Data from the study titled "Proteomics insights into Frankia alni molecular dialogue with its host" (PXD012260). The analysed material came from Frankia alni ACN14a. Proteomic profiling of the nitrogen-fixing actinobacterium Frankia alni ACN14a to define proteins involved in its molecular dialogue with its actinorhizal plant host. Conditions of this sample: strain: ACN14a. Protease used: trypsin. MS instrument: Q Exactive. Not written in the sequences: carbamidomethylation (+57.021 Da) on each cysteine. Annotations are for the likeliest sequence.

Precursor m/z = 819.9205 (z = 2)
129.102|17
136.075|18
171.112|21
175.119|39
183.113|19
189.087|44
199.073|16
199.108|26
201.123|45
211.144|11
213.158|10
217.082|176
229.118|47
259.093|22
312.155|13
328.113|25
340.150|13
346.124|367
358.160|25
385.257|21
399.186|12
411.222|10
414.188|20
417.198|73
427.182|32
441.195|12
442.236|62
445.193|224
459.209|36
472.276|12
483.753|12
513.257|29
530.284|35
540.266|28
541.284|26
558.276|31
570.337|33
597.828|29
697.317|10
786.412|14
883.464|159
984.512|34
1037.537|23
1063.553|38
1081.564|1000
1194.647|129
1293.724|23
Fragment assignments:
y1	175.119
y3	385.257
y5	570.337
y7	786.412
y8	883.464
y8++	442.236
y9	984.512
y10	1081.564
y10++	541.284
y11	1194.647
y11++	597.828
y12	1293.724
b2	217.082
b3	346.124
b4	445.193
b5	558.276
y9-H2O++	483.753
y10-H2O	1063.553
b2-H2O	199.073
b3-H2O	328.113
b4-H2O	427.182
b5-H2O	540.266
a2	189.087
a4	417.198
a5	530.284
int(PT-CO)	171.112
int(PT)	199.108
int(EV-CO)	201.123
int(LP)	211.144
int(VL)	213.158
int(EV)	229.118
int(EE)	259.093
int(EEV-H2O)	340.150
int(EEV)	358.160
Potential peptides:
- SEEVLPTPSEANPIR - very high
Precursor error: +0.2 ppm
Species: Frankia alni
Observed mass: 1637.826 Da
Residues the ladder does not order: S1-E2, S9-E10, A11-N12, P13-I14